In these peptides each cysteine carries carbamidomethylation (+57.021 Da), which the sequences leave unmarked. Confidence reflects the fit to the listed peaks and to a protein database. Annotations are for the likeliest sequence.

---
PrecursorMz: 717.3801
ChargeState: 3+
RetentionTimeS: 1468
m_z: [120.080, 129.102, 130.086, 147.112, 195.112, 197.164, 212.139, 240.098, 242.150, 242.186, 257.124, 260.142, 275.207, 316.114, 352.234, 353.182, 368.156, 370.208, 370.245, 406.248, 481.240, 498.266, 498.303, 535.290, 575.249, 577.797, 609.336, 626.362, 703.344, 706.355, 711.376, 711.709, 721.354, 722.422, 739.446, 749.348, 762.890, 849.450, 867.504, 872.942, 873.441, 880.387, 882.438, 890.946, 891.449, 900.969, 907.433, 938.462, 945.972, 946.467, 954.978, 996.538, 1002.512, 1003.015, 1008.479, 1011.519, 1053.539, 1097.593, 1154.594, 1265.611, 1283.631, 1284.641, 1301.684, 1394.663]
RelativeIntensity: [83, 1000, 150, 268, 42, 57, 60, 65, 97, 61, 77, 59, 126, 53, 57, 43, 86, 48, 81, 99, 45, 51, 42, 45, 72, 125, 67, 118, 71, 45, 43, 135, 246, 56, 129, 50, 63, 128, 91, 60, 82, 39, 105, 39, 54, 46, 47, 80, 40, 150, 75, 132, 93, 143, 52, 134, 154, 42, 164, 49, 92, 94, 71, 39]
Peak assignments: {"120.080": "imm. F", "129.102": "y1-H2O", "130.086": "y1-NH3", "147.112": "y1", "609.336": "y5-NH3", "626.362": "y5", "706.355": "b13^2", "711.376": "prec-H2O^3", "711.709": "prec-NH3^3", "722.422": "b7-NH3", "739.446": "b7", "762.890": "b14^2", "1002.512": "b18^2", "1003.015": "b18^2 M+1", "1394.663": "b13-NH3"}
Call: LVIIGNEFDMAHALKTSYK
Confidence in the match: 60%
Close rivals: QIEKNYHTKM[+15.9949]LNVVSAMK (5%)
The evidence is split between these peptides.
Neutral mass: 2149.118 Da

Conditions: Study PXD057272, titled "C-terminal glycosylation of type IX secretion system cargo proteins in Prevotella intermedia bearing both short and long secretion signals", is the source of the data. Source organism: Prevotella intermedia ATCC 25611 = DSM 20706. Conditions of this sample: strain: ATCC 25611; medium: brain-heart infusion and tryptic soy broth with hemin, vitamin K and cysteine; time: 24 h growth. Proteins were subjected to digestion with trypsin. The data come from Orbitrap Fusion Lumos.